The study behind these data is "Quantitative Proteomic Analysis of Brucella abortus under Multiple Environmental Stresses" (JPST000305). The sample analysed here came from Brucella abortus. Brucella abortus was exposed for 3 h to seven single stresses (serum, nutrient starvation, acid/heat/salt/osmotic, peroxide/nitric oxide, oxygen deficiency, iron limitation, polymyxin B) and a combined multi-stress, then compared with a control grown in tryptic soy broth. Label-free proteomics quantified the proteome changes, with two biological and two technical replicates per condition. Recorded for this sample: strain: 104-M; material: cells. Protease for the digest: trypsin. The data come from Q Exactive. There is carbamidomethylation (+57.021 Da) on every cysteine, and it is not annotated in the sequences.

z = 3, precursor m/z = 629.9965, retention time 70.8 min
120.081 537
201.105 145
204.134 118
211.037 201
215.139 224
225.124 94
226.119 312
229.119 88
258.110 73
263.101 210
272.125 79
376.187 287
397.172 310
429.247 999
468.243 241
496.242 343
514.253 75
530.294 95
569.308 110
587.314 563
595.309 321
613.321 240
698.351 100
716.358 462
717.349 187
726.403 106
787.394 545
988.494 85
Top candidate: ELGDVVLFDIAEGTPQGK
Estimated confidence: 0.99
PTMs: none
Calculated mass: 1886.9626 Da
Error: +2.7 ppm
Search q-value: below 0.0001
Protein: Malate dehydrogenase (mdh, Q57AX1)
Location: 26-43
Observed mass: 1886.968 Da
Order not shown by the fragments: E1-V5, F8-D9, P15-Q16, G17-K18
Fragment matches:
120.081 537 Imm-F
201.105 145 unknown
204.134 118 y2
211.037 201 unknown
215.139 224 a2
225.124 94 b2-H2O
226.119 312 int. PQ
229.119 88 int. DI
258.110 73 int. AEG
263.101 210 int. FD
272.125 79 int. GDV
376.187 287 int. LFD
397.172 310 b4-H2O
429.247 999 y4
468.243 241 unknown
496.242 343 b5-H2O
514.253 75 b5
530.294 95 y5
569.308 110 y6-H2O
587.314 563 y6
595.309 321 b6-H2O
613.321 240 b6
698.351 100 y7-H2O
716.358 462 y7
717.349 187 unknown
726.403 106 b7
787.394 545 y8
988.494 85 b9